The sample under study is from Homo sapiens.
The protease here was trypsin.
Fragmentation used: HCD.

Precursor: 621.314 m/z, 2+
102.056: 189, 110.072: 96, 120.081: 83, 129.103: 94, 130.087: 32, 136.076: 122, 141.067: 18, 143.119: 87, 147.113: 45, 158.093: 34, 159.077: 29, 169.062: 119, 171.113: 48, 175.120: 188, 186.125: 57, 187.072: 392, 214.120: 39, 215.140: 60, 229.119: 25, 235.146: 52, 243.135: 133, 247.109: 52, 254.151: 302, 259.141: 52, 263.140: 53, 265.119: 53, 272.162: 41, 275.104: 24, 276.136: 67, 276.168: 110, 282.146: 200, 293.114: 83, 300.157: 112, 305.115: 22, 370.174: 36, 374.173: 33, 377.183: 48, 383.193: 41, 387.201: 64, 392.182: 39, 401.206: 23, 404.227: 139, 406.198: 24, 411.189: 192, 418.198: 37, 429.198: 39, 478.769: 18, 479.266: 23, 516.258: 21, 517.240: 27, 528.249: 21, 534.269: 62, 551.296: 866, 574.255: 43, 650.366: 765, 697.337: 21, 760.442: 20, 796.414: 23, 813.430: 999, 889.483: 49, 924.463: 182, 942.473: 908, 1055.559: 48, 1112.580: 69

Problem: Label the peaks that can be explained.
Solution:
| m/z | ion |
|---|---|
| 175.120 | y1 +R |
| 276.168 | y2 +T |
| 404.227 | y3 +Q |
| 551.296 | y4 +F |
| 650.366 | y5 +V |
| 813.430 | y6 +Y |
| 942.473 | y7 +Q[+0.9840] |
| 1055.559 | y8 +I |
| 1112.580 | y9 +G |
| 187.072 | b2 +EG |
| 300.157 | b3 +I |
| 429.198 | b4 +Q[+0.9840] |
| 158.093 | y1-17 |
| 259.141 | y2-17 |
| 387.201 | y3-17 |
| 534.269 | y4-17 |
| 924.463 | y7-18 |
| 169.062 | b2-18 |
| 282.146 | b3-18 |
| 411.189 | b4-18 |
| 574.255 | b5-18 |
| 102.056 | a1 |
| 159.077 | a2 |
| 272.162 | a3 |
| 401.206 | a4 |
| 143.119 | GI-28 internal |
| 171.113 | GI internal |
| 215.140 | IQ[+0.9840]-28 internal |
| 235.146 | YV-28 internal |
| 243.135 | IQ[+0.9840] internal |
| 263.140 | YV internal |
| 265.119 | Q[+0.9840]Y-28 internal |
| 276.136 | FQ internal |
| 293.114 | Q[+0.9840]Y internal |
| 377.183 | FQT internal |
| 392.182 | Q[+0.9840]YV internal |
| 406.198 | IQ[+0.9840]Y internal |
| 120.081 | immonium F |
| 136.076 | immonium Y |

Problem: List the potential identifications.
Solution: EGIQ[+0.9840]YVFQTR
Est. probability: 99%
Alternative assignments: none found

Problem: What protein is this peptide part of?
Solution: Alanine--glyoxylate aminotransferase (AGXT, P21549), residues 62 to 71.

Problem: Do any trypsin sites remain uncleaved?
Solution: There are none.

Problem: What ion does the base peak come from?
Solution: Ion y6 is the peak at m/z 813.430: the last 6 residues (YVFQTR), charge 1+.